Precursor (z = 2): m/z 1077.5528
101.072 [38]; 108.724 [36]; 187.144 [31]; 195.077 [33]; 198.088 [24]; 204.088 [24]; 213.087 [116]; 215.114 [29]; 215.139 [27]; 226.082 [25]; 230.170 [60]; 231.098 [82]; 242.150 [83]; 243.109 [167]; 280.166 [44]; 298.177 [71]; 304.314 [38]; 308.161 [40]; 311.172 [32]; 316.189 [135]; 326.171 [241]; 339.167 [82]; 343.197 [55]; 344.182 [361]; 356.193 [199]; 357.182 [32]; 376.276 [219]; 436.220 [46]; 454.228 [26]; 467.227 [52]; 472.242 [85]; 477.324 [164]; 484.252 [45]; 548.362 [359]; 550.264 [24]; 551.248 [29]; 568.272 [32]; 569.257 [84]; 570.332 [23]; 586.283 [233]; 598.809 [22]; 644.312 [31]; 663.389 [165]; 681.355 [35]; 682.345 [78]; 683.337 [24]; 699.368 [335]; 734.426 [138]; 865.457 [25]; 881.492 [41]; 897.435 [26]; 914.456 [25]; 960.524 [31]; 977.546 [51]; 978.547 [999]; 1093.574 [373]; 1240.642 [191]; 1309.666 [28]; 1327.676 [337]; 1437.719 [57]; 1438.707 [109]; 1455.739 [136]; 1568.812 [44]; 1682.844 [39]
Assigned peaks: 101.072 -> Q immonium, 187.144 -> int(TI-CO), 213.087 -> b2-H2O, 215.114 -> int(QN-CO), 215.139 -> int(TI), 230.170 -> whole tag, 231.098 -> b2, 242.150 -> int(IQ), 243.109 -> int(QN), 316.189 -> a3, 326.171 -> b3-H2O, 343.197 -> int(TIQ), 344.182 -> b3, 356.193 -> int(IQN), 376.276 -> y1, 454.228 -> b4-H2O, 472.242 -> b4, 477.324 -> y2, 484.252 -> int(QNLQ), 548.362 -> y3, 568.272 -> b5-H2O, 569.257 -> b5-NH3, 586.283 -> b5, 663.389 -> y4, 681.355 -> b6-H2O, 682.345 -> b6-NH3, 699.368 -> b6, 734.426 -> y5, 881.492 -> y6, 897.435 -> b8-NH3, 914.456 -> b8, 978.547 -> y7, 1093.574 -> y8, 1240.642 -> y9, 1309.666 -> y10-H2O, 1327.676 -> y10, 1437.719 -> y11-H2O, 1438.707 -> y11-NH3, 1455.739 -> y11, 1568.812 -> y12
Assignment: [Acetyl]-STIQNLQSFDPFADATK[TMT6plex], 0.99
Elemental formula: C93[13C]4H149N22[15N]O32
Precursor mass error: +3.1 ppm
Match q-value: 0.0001
Taxon: Rattus norvegicus
Neutral mass: 2153.091 Da
Order not shown by the fragments: S1-T2

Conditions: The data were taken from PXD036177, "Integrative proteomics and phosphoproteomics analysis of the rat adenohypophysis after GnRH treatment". Species sampled: Rattus norvegicus. Conditions of this sample: material: adenohypophysis; multiplexed conditions: negative control and GnRH (gonadorelin) treated. Digested with trypsin. Fragmentation was carried out by HCD, with Q Exactive HF as the instrument.